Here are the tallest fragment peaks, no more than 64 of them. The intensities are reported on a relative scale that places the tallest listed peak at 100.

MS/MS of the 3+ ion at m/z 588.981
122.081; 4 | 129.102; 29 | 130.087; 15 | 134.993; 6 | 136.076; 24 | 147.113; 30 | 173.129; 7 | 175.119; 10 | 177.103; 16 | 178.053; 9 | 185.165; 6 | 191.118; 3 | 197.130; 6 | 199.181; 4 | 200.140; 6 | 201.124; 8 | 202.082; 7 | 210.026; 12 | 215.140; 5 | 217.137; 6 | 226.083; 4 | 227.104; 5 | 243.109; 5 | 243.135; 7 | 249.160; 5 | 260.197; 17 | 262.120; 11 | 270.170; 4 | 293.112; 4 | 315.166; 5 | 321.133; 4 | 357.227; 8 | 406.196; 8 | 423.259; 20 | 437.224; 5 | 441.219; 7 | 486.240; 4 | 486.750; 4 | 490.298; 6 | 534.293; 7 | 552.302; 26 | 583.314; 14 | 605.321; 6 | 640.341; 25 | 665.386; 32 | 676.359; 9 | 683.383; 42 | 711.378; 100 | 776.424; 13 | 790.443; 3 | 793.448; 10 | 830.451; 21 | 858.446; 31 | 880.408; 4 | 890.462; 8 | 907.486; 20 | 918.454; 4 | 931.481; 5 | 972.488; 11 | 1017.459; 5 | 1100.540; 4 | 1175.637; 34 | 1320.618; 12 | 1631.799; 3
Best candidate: VTRPEGAFNQLEYLK [99%]
Mods: none
Chemical formula: C80H125N21O24
Bonds covered: 12 of 14
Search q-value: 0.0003
Protein: Phospholipid-transporting ATPase NEO1 (NEO1, P40527)
Residues: 803-817
Measured neutral mass: 1763.921 Da
Peak assignments:
129.102  y_1-H2O
130.087  y_1-NH3
136.076  immonium Y
147.113  y_1
173.129  a_2
201.124  b_2
215.140  int LE-CO
227.104  int PE
243.109  int NQ
243.135  int LE
260.197  y_2
262.120  int FN
293.112  int EY
357.227  b_3
406.196  int LEY
423.259  y_3
486.750  b_9²⁺
534.293  y_4-H2O
552.302  y_4
583.314  b_5
640.341  b_6
665.386  y_5
683.383  a_7
711.378  b_7
776.424  y_6-NH3
793.448  y_6
830.451  a_8
858.446  b_8
890.462  y_7-NH3
907.486  y_7
972.488  b_9
1100.540  b_10

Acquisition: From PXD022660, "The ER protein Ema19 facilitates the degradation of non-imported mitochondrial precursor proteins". Species listed for the study: Chlamydomonas reinhardtii and Saccharomyces cerevisiae. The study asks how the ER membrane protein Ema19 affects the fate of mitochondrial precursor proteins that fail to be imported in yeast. Conditions of this sample: material: cell lysate; medium: full medium with 2% glucose; extract: GFP-Trap co-immunoprecipitation, on-bead tryptic digest. Cleavage enzyme: trypsin. The instrument was Q Exactive HF. Multiply charged fragments may be listed at their singly charged m/z, since the data were charge-deconvoluted.